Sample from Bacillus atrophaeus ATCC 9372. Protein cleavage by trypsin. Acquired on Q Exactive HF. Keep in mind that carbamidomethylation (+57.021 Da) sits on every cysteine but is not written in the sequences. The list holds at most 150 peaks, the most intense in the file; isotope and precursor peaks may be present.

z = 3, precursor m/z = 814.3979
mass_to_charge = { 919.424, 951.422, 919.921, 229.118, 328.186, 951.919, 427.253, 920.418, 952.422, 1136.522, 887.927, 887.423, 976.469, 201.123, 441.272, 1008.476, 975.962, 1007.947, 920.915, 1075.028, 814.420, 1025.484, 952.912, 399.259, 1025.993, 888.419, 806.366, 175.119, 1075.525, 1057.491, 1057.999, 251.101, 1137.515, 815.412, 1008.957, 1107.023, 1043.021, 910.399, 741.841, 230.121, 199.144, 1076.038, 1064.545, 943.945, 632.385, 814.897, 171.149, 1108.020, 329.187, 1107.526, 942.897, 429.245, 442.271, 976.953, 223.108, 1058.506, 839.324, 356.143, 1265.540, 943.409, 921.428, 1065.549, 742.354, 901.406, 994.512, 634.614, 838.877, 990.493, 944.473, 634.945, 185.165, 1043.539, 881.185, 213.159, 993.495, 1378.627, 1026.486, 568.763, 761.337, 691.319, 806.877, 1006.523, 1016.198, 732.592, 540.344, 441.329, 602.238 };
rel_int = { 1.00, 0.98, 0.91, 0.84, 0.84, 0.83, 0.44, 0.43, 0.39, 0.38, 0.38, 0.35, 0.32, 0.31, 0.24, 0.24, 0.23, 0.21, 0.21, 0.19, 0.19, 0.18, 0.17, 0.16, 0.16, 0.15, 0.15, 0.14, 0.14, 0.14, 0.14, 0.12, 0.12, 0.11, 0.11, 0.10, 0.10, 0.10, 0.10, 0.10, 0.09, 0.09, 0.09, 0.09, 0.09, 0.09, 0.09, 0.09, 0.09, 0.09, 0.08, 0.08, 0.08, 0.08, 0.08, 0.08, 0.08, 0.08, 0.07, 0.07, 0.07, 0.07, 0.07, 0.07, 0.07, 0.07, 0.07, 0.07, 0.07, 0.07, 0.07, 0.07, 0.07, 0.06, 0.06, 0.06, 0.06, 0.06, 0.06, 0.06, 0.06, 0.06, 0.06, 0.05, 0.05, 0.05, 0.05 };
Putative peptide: VEVVIPEEYM[+15.9949]GDIM[+15.9949]GDITSRR (confidence 90%)
Modified residues: oxidation on M10 and oxidation on M14
Calculated mass: 2440.1614 Da
Mass error: +4.3 ppm
Share of listed intensity explained: 67%
Bonds covered: 7 of 20
Source protein: Elongation factor G (fusA, A0ABN3ZF15)
Position in protein: 606-626
Species: Bacillus atrophaeus
Order not fixed by the main ion series: V1-E2, P6-D12, I13-D16, I17-R20
Fragment annotation: int VV-CO at 171.15, y1+ at 175.12, int VI-CO at 185.17, int VV at 199.14, a2+ at 201.12, int VI at 213.16, b2+ at 229.12, b2+ isotope at 230.12, b3+ at 328.19, b3+ isotope at 329.19, int PEE at 356.14, a4+ at 399.26, b4+ at 427.25, int EVVI at 441.27, int EVVI isotope at 442.27, b5+ at 540.34, y5+ at 632.39, y16-CH4SO++ at 919.42, y16-CH4SO++ isotope at 919.92, y16-CH4SO++ 2nd isotope at 920.42, y16-CH4SO++ 3rd isotope at 920.92, y16-NH3++ at 942.90, y16++ at 951.42, y16++ isotope at 951.92, y16++ 2nd isotope at 952.42, y17-CH4SO++ at 975.96, y17-CH4SO++ isotope at 976.47, y17++ at 1007.95, y18++ at 1057.49, y18++ isotope at 1058.00, y18++ 2nd isotope at 1058.51, y9+ at 1064.55, y9+ isotope at 1065.55, y19-CH4SO++ at 1075.03, y19-CH4SO++ isotope at 1075.53, y19++ at 1107.02, y19++ isotope at 1107.53, y19++ 2nd isotope at 1108.02